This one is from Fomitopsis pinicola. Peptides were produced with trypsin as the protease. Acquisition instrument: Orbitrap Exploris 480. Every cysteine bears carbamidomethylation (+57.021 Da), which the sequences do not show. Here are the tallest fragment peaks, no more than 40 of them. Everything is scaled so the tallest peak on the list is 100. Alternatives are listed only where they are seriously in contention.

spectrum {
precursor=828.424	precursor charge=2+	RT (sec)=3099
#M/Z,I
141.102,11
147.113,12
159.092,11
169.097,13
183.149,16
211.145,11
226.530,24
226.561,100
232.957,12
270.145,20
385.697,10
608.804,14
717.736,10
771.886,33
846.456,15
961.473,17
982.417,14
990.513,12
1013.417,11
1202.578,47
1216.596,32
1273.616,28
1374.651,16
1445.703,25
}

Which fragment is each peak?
{"internal-PA-CO": 141.10, "y1": 147.11, "W immonium": 159.09, "internal-PA": 169.10, "a2": 183.15, "b2": 211.15, "internal-PAT": 270.15, "y12^2": 608.80, "y16^2": 771.89, "y8": 846.46, "y9": 961.47, "y12": 1216.60, "y13": 1273.62, "y14": 1374.65, "y15": 1445.70}

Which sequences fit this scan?
  IPATGPSADGGTGWQIK (99%)

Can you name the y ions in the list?
y1, y8, y9, y12, y13, y14, y15 and y16.